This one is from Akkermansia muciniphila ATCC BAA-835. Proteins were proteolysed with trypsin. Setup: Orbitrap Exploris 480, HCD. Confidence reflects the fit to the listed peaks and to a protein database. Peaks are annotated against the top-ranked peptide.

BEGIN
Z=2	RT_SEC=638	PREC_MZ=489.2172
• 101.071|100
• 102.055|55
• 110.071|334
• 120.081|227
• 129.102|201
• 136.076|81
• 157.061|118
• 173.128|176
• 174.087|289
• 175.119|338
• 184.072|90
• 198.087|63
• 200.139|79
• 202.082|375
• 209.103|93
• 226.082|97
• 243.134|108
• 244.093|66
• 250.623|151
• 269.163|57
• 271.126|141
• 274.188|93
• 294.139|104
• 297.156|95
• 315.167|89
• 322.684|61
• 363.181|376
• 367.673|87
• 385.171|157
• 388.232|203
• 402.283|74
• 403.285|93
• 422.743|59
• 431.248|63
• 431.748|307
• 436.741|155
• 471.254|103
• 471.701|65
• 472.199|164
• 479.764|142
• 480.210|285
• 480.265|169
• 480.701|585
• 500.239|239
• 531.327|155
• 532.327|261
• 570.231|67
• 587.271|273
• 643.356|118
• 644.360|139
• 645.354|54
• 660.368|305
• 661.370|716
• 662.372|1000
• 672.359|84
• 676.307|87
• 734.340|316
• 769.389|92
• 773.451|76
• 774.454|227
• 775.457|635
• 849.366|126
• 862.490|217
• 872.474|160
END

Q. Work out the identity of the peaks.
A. 480.701: prec-NH3²⁺; 363.181: y3; 175.119: y1; 110.071: immonium H; 734.340: y6; 480.210: prec-H2O²⁺; 587.271: y5; 500.239: y4; 120.081: immonium F; 250.623: y4²⁺; 849.366: y7; 294.139: y5²⁺; 101.071: a1; 226.082: b2-H2O; 367.673: y6²⁺; 244.093: b2

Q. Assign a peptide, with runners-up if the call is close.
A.
1. QDFSHGMR (0.99)

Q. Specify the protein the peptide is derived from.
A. Multifunctional fusion protein (msrB, B2UQK3), residues 300 to 307.

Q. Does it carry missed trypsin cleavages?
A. Zero.